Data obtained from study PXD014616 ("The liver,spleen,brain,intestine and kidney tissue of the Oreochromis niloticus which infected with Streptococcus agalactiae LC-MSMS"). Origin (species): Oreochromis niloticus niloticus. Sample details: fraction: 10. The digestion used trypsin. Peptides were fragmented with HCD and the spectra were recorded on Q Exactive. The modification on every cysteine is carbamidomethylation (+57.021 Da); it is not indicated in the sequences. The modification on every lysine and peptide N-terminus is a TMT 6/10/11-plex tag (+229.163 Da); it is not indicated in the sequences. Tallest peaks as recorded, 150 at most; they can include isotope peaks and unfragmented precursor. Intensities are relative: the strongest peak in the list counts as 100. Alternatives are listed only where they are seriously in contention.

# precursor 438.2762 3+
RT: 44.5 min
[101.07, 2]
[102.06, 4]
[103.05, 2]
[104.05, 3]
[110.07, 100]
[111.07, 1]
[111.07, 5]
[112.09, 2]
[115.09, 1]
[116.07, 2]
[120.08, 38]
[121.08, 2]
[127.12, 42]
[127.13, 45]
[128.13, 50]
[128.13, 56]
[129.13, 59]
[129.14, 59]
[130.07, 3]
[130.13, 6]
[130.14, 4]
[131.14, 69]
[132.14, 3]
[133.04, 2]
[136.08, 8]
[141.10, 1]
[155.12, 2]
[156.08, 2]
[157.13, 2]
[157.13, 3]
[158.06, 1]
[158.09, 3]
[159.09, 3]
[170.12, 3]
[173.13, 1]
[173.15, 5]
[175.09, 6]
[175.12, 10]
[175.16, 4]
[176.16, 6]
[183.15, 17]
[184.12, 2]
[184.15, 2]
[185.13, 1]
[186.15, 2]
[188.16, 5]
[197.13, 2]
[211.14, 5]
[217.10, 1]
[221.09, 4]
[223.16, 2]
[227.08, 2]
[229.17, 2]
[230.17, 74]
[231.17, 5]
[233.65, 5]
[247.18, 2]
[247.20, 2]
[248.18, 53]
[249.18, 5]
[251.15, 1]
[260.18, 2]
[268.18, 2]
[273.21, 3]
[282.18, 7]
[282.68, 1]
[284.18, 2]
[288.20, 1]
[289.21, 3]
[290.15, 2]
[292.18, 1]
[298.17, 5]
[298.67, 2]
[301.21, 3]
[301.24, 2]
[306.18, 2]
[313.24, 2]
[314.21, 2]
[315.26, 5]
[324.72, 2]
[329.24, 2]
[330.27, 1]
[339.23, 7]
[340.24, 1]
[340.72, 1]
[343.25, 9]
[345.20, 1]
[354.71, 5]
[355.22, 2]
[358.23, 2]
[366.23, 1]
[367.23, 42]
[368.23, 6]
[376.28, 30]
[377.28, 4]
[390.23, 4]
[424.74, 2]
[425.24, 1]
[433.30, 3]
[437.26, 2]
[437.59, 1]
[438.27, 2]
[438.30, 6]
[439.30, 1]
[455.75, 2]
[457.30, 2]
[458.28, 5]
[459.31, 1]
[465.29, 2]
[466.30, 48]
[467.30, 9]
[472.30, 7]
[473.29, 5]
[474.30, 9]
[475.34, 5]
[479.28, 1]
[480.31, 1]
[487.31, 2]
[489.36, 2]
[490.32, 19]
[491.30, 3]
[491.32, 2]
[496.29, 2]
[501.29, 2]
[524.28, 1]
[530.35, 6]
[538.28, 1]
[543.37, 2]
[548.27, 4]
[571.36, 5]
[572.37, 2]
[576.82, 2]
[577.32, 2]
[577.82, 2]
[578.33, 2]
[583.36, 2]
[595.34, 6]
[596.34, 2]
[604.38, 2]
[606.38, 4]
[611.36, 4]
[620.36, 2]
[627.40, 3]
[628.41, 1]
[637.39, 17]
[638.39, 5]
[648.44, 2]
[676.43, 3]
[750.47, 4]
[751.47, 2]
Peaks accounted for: 376.28 y1 +K, 490.32 y2 +N, 637.39 y3 +F, 750.47 y4 +L, 367.23 b1 +H, 184.12 b1 2+, 466.30 b2 +V, 233.65 b2 2+, 282.18 b3 2+ +P, 676.43 b4 +L, 620.36 y3-NH3, 339.23 a1, 648.44 a4, 183.15 internal PL-CO, 197.13 internal VP, 211.14 internal PL, 110.07 imm H, 120.08 imm F, 230.17 cleaved tag, 127.12 tag reporter, 127.13 tag reporter, 128.13 tag reporter, 128.13 tag reporter, 129.13 tag reporter, 129.14 tag reporter, 130.13 tag reporter, 130.14 tag reporter, 131.14 tag reporter, 111.07 imm H 13C, 121.08 imm F 13C, 132.14 tag reporter 13C, 184.15 internal PL-CO 13C, 231.17 cleaved tag 13C, 282.68 b3 2+ 13C, 340.24 a1 13C, 368.23 b1 13C, 377.28 y1 13C, 467.30 b2 13C, 491.32 y2 13C, 638.39 y3 13C, 751.47 y4 13C
Best hit: HVPLFNK, probability 99%
Modifications: only the fixed ones
Calculated monoisotopic mass: 1311.8069 Da
Error: -0.1 ppm
Bond coverage: 6 of 6
Neutral mass: 1311.807 Da